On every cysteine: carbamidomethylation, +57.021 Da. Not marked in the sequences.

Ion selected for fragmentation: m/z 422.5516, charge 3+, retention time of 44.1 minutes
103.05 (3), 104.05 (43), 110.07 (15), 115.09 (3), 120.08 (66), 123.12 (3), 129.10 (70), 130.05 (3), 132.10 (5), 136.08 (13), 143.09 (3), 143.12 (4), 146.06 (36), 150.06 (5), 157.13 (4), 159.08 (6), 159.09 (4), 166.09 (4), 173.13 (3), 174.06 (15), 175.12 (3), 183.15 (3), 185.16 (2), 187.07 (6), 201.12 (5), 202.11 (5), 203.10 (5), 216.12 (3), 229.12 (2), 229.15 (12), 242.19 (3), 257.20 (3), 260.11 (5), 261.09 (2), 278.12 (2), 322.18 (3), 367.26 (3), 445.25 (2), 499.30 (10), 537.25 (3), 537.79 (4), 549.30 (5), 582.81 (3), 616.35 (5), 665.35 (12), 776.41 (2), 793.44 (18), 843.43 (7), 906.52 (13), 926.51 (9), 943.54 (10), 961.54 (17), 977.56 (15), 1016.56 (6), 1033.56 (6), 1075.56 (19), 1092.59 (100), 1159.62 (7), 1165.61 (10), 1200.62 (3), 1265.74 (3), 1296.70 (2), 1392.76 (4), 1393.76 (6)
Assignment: [Acetyl]-MDAIKKKMQM [0.99]
Mods: acetylation on the N-terminus | Calculated mass: 1264.6342 Da | Mass error: -0.9 ppm | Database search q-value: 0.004 | Order not fixed by the main ion series: K7-M8
Peak labels:
104.05,immonium M
146.06,a_1
150.06,y_1
159.08,int DA-28
174.06,b_1
187.07,int DA
242.19,int IK
257.20,int KK
260.11,y_2-18
261.09,a_2
278.12,y_2
445.25,y_7-17^2
537.25,y_4
537.79,y_9-18^2
665.35,y_5
776.41,y_6-17
793.44,y_6
906.52,y_7
977.56,y_8
1075.56,y_9-17
1092.59,y_9

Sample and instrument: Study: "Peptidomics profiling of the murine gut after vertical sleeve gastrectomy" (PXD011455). The sample was obtained from Mus musculus. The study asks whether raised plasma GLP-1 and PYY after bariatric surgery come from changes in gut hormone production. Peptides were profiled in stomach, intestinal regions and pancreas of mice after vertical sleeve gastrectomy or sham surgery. Sample conditions: extract: 80% acetonitrile supernatant, HLB solid phase extraction, reduced and alkylated peptides. These are peptides measured without any protease digest. The instrument used was Q Exactive.